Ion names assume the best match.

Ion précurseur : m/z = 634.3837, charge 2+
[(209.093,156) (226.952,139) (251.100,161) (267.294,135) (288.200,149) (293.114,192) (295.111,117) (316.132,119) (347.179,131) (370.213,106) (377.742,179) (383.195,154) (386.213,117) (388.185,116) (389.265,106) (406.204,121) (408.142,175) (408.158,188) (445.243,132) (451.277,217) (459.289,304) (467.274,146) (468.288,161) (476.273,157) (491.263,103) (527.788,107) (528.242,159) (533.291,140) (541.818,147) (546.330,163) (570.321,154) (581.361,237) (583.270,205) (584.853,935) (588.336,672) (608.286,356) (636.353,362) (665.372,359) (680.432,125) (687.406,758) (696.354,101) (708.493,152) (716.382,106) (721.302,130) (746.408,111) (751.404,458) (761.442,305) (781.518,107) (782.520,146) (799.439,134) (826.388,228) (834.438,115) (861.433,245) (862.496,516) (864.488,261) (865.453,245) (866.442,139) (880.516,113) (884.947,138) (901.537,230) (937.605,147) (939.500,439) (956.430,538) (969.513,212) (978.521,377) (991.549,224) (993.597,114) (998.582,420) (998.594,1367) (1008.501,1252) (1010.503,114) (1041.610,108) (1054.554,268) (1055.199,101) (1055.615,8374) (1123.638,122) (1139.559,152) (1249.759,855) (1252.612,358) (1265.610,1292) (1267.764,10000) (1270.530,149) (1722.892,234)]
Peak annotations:
m/z 459.289: y4
m/z 588.336: y5
m/z 687.406: y6
m/z 901.537: y7
m/z 451.277: y7^2+
m/z 998.582: y8
m/z 1055.615: y9
m/z 584.853: y10^2+
m/z 581.361: b5
m/z 680.432: b6
m/z 880.516: b8
m/z 993.597: b9
m/z 570.321: y5-18
m/z 862.496: b8-18
m/z 1267.764: precursor
Putative peptide: VLGPK(hib)VEALQK, 90%
Chemical formula: C58H102N14O17 | Mass error: -1.5 ppm | Explained intensity: 58% | Bond coverage: 9 of 10 | Taxon: Mus musculus | Order not fixed by the main ion series: Q10-K11

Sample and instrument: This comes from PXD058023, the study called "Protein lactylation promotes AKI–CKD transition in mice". The sample material stems from Mus musculus. Sample conditions: material: kidney. Peptides were produced with trypsin as the protease. The data come from timsTOF Pro. Peaks come from MaxQuant's processed lists, in which most multiply charged fragments are given as 1+.